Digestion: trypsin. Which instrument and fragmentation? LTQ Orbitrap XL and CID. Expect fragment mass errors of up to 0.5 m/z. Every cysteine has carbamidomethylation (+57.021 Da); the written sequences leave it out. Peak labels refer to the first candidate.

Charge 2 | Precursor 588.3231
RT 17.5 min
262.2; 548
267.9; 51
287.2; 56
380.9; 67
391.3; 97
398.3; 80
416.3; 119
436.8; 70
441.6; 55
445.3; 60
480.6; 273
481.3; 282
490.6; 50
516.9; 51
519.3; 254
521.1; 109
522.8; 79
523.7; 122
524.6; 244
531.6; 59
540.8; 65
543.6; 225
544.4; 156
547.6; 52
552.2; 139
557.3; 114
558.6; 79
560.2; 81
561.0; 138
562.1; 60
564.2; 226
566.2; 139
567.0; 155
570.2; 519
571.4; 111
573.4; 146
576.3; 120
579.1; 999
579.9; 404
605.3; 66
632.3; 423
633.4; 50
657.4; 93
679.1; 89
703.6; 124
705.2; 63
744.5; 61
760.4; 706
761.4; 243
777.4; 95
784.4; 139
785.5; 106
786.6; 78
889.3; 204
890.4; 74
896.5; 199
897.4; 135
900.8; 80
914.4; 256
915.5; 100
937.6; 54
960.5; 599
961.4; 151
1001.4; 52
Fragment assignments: prec-H2O++ = 579.1, y7 = 760.4, y9 = 960.5, y5 = 632.3, y4 = 519.3, y7 13C = 761.4, y8 = 889.3, y9 13C = 961.4, b4 = 416.3, y3 = 391.3, b7 = 657.4, y8 13C = 890.4, y7++ = 380.9, b3 = 287.2, b10 = 1001.4, y5 13C = 633.4
Rank 1: SKAEGALKDTR (99%)
Mods: none
Calculated monoisotopic mass: 1174.6306 Da
Matched intensity: 38%
Cleavages seen: 7 of 10
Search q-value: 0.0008
Observed mass: 1174.632 Da
Stretches of unproven order: S1-K2, G5-A6, D9-T10